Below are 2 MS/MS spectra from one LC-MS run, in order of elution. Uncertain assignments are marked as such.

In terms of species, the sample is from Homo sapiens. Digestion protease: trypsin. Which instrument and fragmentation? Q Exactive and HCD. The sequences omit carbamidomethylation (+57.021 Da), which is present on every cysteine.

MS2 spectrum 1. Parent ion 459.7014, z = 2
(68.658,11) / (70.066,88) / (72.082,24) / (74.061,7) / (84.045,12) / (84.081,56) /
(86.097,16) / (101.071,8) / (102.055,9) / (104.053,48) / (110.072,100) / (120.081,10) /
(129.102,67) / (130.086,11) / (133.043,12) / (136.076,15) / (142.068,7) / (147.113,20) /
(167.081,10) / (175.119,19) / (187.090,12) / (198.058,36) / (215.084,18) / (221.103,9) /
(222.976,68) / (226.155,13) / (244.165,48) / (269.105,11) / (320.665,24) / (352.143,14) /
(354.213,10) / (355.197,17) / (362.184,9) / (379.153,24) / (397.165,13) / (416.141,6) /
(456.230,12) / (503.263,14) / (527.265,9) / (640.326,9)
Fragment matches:
147.113 → y1+
244.165 → y2+
503.263 → y4+
640.326 → y5+
320.665 → y5++
416.141 → b3+
129.102 → y1-H2O+
130.086 → y1-NH3+
226.155 → y2-H2O+
354.213 → y3-H2O+
355.197 → y3-NH3+
215.084 → b2-CH4SO+
352.143 → b3-CH4SO+
269.105 → internal MH
397.165 → internal HMQ
70.066 → imm(P)
84.045 → imm(Q-NH3)
84.081 → imm(K-NH3)
101.071 → imm(Q)
104.053 → imm(M)
110.072 → imm(H)
Sequence: M(+15.99)MHMQPK
Chance of being right: 0.60
Lower-ranked matches: MM(+15.99)HMQPK, probability 0.35
Source protein: Prosaposin (PSAP, P07602)
Taxon: Homo sapiens
Precursor neutral mass: 917.388 Da

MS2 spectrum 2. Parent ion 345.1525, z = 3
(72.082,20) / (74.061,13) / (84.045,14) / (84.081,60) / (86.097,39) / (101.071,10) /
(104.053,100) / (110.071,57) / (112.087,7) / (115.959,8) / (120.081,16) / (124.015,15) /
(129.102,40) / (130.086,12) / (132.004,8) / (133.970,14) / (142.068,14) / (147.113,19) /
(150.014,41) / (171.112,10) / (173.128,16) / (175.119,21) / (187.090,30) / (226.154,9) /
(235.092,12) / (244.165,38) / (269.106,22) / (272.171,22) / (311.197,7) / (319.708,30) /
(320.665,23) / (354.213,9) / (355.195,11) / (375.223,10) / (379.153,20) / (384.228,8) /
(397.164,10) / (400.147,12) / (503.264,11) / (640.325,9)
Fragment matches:
147.113 → y1+
74.061 → y1++
244.165 → y2+
503.264 → y4+
640.325 → y5+
320.665 → y5++
129.102 → y1-H2O+
130.086 → y1-NH3+
226.154 → y2-H2O+
354.213 → y3-H2O+
355.195 → y3-NH3+
235.092 → a2+
397.164 → internal HMQ
400.147 → internal MMH
84.045 → imm(Q-NH3)
84.081 → imm(K-NH3)
101.071 → imm(Q)
104.053 → imm(M)
110.071 → imm(H)
Sequence: MMMHMQPK
Chance of being right: 0.98
Lower-ranked matches: none found
Calculated mass: 1032.4377 Da
Error: -2.0 ppm
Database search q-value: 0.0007
Source protein: Prosaposin (PSAP, P07602)
Taxon: Homo sapiens
Precursor neutral mass: 1032.436 Da
Order not fixed by the main ion series: M5-Q6